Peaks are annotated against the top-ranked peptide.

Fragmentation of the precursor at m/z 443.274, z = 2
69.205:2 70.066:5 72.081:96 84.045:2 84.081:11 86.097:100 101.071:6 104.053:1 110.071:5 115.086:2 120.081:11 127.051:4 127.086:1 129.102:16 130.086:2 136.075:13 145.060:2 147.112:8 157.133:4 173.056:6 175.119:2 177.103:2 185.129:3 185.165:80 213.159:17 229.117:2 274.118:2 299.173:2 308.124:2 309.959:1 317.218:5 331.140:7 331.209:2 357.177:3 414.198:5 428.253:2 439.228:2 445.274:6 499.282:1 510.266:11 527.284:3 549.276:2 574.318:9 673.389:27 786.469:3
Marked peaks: 72.081 = immonium V; 84.045 = immonium E-H2O; 84.081 = immonium K-NH3; 86.097 = immonium L/I; 101.071 = immonium Q; 129.102 = y1-H2O; 130.086 = y1-NH3; 147.112 = y1; 185.165 = a2; 213.159 = b2; 229.117 = int VE; 299.173 = int QGI; 317.218 = y3; 357.177 = int VEQ; 414.198 = int VEQG; 428.253 = y4-NH3; 445.274 = y4; 574.318 = y5; 673.389 = y6; 786.469 = y7
First choice: VIVEQGIK
Match confidence: very high
Modified residues: none | Elemental formula: C40H72N10O12 | Monoisotopic mass: 884.5331 Da | Intensity explained: 81% | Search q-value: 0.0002 | Protein's organism: Escherichia coli | Observed mass: 884.533 Da | Order taken from the database: G6-I7

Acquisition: organism=Escherichia coli. The sample: run type: fraction series; material: cells; pool: peptides of all growth temperatures (37°C and 42°C); extract: high pH reversed-phase peptide fraction. Enzyme: trypsin. Spectra were acquired on Q Exactive.